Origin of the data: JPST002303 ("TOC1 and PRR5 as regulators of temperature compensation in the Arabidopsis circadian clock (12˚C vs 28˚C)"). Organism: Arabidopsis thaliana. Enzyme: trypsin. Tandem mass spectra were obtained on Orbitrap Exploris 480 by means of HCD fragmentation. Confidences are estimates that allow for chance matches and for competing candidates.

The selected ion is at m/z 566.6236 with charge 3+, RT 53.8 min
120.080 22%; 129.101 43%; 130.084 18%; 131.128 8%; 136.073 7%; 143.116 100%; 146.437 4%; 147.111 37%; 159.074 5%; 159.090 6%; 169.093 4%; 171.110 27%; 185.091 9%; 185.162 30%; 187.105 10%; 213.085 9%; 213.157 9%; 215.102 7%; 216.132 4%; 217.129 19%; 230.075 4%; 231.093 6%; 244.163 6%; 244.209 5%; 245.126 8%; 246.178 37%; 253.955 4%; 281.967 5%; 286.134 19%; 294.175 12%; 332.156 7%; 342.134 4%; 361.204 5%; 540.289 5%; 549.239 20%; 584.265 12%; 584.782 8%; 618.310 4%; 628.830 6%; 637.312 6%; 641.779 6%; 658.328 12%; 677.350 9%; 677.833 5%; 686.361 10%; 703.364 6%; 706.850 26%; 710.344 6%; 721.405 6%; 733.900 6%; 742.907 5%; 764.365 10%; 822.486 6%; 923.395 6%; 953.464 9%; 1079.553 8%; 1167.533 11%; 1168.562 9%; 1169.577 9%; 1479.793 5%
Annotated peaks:
147.111 y1 +K
246.178 y2 +V
361.204 y3 +D
710.344 y5 +WY
953.464 y7 +KD
658.328 y10++ +FSK
706.850 y11++ +P
764.365 y12++ +D
171.110 b2 +AV
286.134 b3 +D
129.101 y1-H2O
130.084 y1-NH3
143.116 a2
185.091 int(DP-CO)
187.105 int(VD-CO)
213.085 int(DP)
215.102 int(VD)
216.132 int(SK)
217.129 int(PF-CO)
245.126 int(PF)
332.156 int(PFS)
703.364 int(PFSKKD)
120.080 Imm-F
136.073 Imm-Y
159.090 Imm-W
Assignment: AVDPFSKKDWYDVK
Confidence in the match: near certain, 99%
Formula: C80H116N18O23
Monoisotopic mass: 1696.8461 Da
Backbone bonds with an ion: 8 of 13
Neutral mass: 1696.849 Da
Order not fixed by the main ion series: A1-V2, F5-K7, K8-D9, W10-Y11